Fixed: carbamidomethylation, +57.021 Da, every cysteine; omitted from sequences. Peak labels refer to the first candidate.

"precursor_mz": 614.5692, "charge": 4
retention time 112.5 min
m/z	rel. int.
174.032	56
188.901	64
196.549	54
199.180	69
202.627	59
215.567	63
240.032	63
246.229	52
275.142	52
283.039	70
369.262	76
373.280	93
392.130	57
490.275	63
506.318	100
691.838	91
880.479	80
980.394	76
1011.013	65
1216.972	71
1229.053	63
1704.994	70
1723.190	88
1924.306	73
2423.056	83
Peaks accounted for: y3 +LIK 373.280; b3 +VIR 369.262; b4 +H 506.318; b7 +PNY 880.479
Suggested sequence: VIRHPNYNSWNIDNDIMLIK
Reliability: 60%
Precursor neutral mass: 2454.248 Da

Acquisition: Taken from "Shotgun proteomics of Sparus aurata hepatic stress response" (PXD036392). Material from Sparus aurata was analysed. Protein cleavage by trypsin. For these measurements the instrument was Q Exactive.